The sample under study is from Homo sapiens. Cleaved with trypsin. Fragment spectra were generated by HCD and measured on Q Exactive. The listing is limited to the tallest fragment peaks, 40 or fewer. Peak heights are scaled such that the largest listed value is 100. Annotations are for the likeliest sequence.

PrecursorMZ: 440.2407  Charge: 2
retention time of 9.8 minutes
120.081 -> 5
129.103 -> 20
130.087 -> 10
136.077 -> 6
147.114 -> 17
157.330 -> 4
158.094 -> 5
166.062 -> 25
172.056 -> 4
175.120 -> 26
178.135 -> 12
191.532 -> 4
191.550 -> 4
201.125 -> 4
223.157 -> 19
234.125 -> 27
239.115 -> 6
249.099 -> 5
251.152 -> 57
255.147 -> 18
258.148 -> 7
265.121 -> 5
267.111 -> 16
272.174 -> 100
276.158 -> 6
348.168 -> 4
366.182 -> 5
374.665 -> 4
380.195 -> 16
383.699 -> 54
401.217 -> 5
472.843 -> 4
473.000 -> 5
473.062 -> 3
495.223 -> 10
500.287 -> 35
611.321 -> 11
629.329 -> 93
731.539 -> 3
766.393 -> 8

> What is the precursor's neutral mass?
(m/z − 1.00728) × 2 = 878.467 Da.

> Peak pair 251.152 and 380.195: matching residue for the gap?
The step is 129.043; glutamate (E) has residue mass 129.043 and matches it.

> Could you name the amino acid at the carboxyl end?
Arginine (R)

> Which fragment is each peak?
y1 175.120
y2 272.174
y3 401.217
y4 500.287
y5 629.329
y6 766.393
y6²⁺ 383.699
b2 251.152
b3 380.195
y1-NH3 158.094
y2-NH3 255.147
y5-H2O 611.321
a2 223.157
int. HE-CO 239.115
int. HE-H2O 249.099
int. HE 267.111
int. HEV-H2O 348.168
int. HEV 366.182
int. HEVE 495.223

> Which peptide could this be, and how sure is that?
LHEVEPR
Assignment confidence: very high
Runners-up: none in contention

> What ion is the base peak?
m/z 272.174 is labelled y2, which refers to the last 2 residues (PR), charge 1+.

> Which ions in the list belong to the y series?
y1, y2, y3, y4, y5 and y6.

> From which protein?
DNA repair endonuclease XPF (ERCC4, Q92889), residues 570 to 576.